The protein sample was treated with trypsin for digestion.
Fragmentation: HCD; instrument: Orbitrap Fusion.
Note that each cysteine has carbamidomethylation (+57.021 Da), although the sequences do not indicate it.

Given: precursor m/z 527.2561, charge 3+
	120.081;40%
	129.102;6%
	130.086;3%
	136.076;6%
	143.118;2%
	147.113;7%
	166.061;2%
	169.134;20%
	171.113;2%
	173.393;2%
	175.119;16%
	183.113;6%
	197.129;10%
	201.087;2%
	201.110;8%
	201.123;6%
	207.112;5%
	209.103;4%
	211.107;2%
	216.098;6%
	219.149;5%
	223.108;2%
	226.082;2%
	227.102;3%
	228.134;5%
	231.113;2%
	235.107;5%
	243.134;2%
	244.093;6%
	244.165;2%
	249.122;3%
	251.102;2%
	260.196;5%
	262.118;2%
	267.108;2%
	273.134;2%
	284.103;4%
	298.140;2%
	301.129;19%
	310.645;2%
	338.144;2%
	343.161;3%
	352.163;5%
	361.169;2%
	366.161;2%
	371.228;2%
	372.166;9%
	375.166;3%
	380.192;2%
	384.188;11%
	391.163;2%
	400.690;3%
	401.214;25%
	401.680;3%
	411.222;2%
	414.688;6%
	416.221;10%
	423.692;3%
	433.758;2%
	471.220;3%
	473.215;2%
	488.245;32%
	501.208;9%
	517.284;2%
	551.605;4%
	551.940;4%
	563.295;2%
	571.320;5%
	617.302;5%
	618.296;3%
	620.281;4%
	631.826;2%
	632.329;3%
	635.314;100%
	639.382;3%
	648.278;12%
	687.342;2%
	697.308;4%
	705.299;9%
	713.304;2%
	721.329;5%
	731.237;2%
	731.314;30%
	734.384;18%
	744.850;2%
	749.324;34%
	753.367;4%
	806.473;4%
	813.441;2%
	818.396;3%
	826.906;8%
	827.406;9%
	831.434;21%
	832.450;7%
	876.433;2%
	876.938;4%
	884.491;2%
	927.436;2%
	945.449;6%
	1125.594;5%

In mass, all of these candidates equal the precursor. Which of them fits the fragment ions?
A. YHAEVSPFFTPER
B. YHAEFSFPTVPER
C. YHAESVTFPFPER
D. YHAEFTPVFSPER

The answer is D. The b and y ions that match come to 6 for A, 7 for B, 6 for C and 16 for D.

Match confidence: very high, 99%
Peaks accounted for:
- 120.081: immonium F
- 136.076: immonium Y
- 169.134: internal PV-CO
- 175.119: y1
- 197.129: internal PV
- 201.087: internal AE
- 201.110: y3²⁺
- 207.112: internal FS-CO
- 209.103: internal HA
- 227.102: internal PE
- 231.113: internal FT-H2O
- 235.107: internal FS
- 249.122: internal FT
- 273.134: a2
- 301.129: b2
- 338.144: internal HAE
- 366.161: b6-H2O²⁺
- 372.166: b3
- 375.166: b6²⁺
- 384.188: y3-NH3
- 401.214: y3
- 414.688: b7-H2O²⁺
- 416.221: y7²⁺
- 423.692: b7²⁺
- 471.220: y4-NH3
- 473.215: a4
- 488.245: y4
- 501.208: b4
- 617.302: y5-H2O
- 620.281: a5
- 635.314: y5
- 648.278: b5
- 721.329: a6
- 731.314: b6-H2O
- 734.384: y6
- 749.324: b6
- 831.434: y7
- 927.436: b8-H2O
- 945.449: b8